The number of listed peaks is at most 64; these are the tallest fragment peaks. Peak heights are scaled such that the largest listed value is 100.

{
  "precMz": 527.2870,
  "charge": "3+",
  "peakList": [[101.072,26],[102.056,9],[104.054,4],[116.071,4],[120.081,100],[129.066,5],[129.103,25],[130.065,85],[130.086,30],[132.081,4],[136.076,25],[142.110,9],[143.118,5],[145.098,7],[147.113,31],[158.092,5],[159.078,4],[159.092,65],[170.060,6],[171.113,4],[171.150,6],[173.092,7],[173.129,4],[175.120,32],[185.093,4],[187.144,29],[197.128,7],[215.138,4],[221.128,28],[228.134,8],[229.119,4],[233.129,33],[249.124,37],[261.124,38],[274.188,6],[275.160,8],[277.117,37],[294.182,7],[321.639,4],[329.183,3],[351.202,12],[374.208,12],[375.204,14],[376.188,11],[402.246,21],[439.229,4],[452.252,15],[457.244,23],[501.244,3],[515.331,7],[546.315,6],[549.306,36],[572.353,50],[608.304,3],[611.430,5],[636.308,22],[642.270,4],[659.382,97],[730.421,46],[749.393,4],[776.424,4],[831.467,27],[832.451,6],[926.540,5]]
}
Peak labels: y1 175.120, y2 274.188, y3 402.246, y4 515.331, y5 572.353, y6 659.382, y7 730.421, y8 831.467, b2 277.117, b3 376.188, b5 636.308, b6 749.393, y1-NH3 158.092, y9-H2O 926.540, a2 249.124, a5 608.304, int. GI-CO 143.118, int. TA-CO 145.098, int. AS 159.078, int. GI 171.113, int. TA 173.092, int. LT-CO 187.144, int. VP 197.128, int. LT 215.138, int. QV 228.134, int. EV 229.119, int. PY-CO 233.129, int. PY 261.124, int. ASGI 329.183, int. PYL 374.208, immonium Q 101.072, immonium E 102.056, immonium F 120.081, immonium Y 136.076
Peptide: FEVPYLTASGIQVR (confidence 99%)
Mods: none
Elemental formula: C73H114N18O21
Calculated mass: 1578.8406 Da
Explained intensity: 61%
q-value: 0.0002
From protein: Mu-adaptin 1, putative (Tb07.13M20.120, Q57YC8)
Position in protein: 389-402
Precursor neutral mass: 1578.839 Da
Order not shown by the fragments: F1-E2, P4-Y5

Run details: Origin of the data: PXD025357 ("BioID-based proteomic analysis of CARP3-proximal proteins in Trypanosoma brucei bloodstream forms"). The sample was obtained from Trypanosoma brucei. Experimental condition: material: cells; time: bloodstream form. The sample was digested using trypsin. Instrument | Q Exactive. Fragments with a clear isotope pattern were recalculated as singly charged ions.